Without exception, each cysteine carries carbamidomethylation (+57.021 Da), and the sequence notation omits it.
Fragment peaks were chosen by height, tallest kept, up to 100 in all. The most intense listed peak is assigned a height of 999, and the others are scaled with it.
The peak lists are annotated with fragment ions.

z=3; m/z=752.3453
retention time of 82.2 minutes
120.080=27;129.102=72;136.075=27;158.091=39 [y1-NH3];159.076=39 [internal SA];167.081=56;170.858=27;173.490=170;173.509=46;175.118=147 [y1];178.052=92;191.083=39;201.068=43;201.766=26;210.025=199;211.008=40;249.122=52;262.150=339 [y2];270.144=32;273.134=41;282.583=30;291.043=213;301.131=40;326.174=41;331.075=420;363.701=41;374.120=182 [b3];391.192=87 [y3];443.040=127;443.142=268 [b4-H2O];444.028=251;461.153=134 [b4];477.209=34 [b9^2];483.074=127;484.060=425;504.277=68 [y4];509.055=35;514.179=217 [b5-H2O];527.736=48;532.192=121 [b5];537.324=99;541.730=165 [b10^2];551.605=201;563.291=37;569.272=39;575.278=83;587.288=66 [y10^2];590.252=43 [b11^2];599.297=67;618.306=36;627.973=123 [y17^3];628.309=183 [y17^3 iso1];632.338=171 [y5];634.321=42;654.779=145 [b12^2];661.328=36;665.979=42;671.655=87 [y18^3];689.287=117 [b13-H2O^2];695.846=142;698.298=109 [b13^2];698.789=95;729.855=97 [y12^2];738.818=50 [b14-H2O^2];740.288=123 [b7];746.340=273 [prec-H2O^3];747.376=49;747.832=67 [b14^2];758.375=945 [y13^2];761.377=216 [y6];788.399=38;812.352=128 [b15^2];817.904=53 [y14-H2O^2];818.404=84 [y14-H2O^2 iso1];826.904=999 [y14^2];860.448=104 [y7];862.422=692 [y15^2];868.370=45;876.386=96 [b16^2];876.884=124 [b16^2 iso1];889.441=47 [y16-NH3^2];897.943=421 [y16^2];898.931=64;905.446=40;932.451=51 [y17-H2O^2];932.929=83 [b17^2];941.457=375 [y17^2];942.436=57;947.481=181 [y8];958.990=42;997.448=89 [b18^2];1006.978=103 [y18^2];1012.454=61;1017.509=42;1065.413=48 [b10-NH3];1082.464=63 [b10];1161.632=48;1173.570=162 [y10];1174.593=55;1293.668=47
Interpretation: (pyro)-QMMSAAHGREPESVEQLESR, probability 99%
Calculated monoisotopic mass: 2254.0107 Da
Error: +1.5 ppm
Explained intensity: 67%
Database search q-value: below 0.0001

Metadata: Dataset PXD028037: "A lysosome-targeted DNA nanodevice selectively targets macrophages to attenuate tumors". The biological source of the sample is Mus musculus. Protease for the digest: trypsin. The mass spectrometer used was Orbitrap Fusion Lumos, with HCD as the fragmentation method.